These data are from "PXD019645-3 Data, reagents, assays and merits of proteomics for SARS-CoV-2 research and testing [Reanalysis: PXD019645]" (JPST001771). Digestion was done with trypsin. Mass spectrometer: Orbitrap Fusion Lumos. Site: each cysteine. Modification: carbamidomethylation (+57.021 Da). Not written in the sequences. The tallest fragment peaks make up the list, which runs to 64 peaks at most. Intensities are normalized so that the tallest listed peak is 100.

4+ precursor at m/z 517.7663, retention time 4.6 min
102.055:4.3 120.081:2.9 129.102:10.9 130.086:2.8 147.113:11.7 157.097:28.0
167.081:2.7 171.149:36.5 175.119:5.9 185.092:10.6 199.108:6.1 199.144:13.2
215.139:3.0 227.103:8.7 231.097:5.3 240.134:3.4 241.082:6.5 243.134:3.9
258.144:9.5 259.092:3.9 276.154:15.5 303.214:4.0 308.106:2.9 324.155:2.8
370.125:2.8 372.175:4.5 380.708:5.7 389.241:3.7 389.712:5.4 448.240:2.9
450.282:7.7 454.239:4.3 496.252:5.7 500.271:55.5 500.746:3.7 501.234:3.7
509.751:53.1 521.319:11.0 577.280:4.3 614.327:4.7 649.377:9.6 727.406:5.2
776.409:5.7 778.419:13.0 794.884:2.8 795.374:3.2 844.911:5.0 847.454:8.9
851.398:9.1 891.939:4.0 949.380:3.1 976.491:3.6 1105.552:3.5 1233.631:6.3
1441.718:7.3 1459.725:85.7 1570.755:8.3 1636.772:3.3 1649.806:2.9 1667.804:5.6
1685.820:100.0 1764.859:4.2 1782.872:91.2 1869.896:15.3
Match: VVSPPEPEKEEAAKEEATK - high
Modifications: none; Molecular formula: C89H146N22O34; Monoisotopic mass: 2067.0372 Da; Matched intensity: 66%; Cleavages seen: 12 of 18; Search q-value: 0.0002; Neutral mass: 2067.036 Da; Residues the ladder does not order: P7-E8, K9-E10, A13-K14, E16-T18
Ion assignments:
ion	m/z
y1	147.113
y4	448.240
y5	577.280
y7	776.409
y8	847.454
y9	976.491
y11	1233.631
y13	1459.725
y14^2+	794.884
y15	1685.820
y16	1782.872
y16^2+	891.939
y17	1869.896
b2	199.144
y1-H2O	129.102
y1-NH3	130.086
y13-H2O	1441.718
y14-H2O	1570.755
y15-H2O	1667.804
y16-H2O	1764.859
a2	171.149
int(SP-CO)	157.097
int(SP-H2O)	167.081
int(SP)	185.092
int(PE-CO)	199.108
int(PE)	227.103
int(EE-CO)	231.097
int(EK-H2O)	240.134
int(EE-H2O)	241.082
int(EK)	258.144
int(EE)	259.092
int(PPE)	324.155
immonium E	102.055